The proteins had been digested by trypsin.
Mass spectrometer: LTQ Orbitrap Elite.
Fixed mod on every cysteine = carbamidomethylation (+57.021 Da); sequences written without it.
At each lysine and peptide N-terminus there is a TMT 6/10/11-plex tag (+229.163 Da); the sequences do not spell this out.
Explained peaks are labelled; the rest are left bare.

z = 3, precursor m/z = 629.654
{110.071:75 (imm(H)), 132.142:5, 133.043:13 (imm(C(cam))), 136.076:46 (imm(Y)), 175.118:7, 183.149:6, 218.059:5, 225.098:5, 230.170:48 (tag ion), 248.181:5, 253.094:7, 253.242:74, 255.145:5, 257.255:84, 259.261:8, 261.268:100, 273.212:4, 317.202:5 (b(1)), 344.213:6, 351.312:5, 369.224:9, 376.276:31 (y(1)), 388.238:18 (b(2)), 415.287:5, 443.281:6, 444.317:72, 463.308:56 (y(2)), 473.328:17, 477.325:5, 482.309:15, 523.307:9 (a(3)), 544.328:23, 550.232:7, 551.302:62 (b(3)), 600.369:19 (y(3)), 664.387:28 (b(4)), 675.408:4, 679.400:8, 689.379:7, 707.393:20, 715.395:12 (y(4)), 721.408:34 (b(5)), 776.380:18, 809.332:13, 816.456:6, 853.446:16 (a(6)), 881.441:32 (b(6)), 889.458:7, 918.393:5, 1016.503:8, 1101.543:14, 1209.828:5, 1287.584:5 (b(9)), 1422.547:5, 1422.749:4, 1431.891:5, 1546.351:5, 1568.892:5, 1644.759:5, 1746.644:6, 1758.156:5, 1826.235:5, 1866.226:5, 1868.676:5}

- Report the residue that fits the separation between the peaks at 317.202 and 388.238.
  Here the gap is 71.036, a match for alanine (A) with its residue mass of 71.037.

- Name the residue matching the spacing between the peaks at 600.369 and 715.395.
  Subtraction gives 115.026, which matches the residue mass of aspartate (D) (115.027).

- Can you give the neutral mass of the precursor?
  Applying (m/z − 1.00728) × 3 yields 1885.940 Da.

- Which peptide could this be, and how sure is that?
  SAYIGCYQDHSK
Estimated confidence: 0.99
Other contenders: -

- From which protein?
  Zonadhesin (MGAL_10B036615, A0A8B6D481), residues 551 to 562.